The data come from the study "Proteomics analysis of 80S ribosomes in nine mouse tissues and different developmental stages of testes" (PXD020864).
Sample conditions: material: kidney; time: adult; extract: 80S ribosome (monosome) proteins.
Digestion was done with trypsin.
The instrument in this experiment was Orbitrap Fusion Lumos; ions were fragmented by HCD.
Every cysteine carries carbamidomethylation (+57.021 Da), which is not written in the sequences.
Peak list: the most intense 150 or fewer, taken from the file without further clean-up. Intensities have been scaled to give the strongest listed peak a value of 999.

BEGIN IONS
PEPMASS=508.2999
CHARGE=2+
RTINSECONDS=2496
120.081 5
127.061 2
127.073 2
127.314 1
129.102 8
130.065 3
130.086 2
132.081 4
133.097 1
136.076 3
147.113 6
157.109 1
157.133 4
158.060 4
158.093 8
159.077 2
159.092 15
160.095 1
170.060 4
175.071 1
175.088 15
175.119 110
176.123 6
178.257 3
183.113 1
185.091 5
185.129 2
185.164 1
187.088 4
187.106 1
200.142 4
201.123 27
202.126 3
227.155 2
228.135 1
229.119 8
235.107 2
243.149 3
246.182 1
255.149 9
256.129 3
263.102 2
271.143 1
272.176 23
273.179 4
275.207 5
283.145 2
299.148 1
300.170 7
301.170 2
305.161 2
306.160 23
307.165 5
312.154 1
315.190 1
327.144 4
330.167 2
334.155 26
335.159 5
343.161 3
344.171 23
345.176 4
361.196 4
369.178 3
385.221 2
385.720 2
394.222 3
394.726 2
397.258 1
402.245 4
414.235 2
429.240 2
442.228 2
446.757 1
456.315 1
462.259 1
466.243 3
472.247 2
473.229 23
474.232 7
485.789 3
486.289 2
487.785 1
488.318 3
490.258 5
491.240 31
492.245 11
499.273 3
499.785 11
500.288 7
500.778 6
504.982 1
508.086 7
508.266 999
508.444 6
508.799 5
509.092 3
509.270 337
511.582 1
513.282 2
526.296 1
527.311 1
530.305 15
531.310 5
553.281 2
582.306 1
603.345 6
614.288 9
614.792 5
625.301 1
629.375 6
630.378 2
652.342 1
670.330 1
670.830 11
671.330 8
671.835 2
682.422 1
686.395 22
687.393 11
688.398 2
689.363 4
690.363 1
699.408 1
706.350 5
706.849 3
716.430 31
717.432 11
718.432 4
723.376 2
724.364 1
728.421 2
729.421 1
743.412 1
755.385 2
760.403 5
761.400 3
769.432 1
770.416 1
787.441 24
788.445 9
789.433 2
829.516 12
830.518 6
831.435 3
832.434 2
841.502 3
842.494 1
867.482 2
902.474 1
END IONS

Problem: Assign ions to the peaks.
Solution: 129.102 is y(1)-18; 130.086 is y(1)-17; 147.113 is y(1); 159.092 is imm(W); 160.095 is imm(W)+i; 272.176 is a(2); 273.179 is a(2)+i; 275.207 is y(2); 300.170 is b(2); 301.170 is b(2)+i; 488.318 is y(4); 499.785 is prec-17^2; 500.288 is prec-17^2+i; 603.345 is y(5); 625.301 is b(5)-17; 699.408 is y(6)-17; 716.430 is y(6); 717.432 is y(6)+i; 718.432 is y(6)+2i; 723.376 is b(6)-18; 724.364 is b(6)-17; 829.516 is y(7); 830.518 is y(7)+i

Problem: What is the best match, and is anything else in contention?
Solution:
1. WLLDNVKK, 0.99

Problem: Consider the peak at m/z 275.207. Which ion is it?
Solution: That's y(2) at m/z 275.207, in other words the last 2 residues (KK), charge 1+.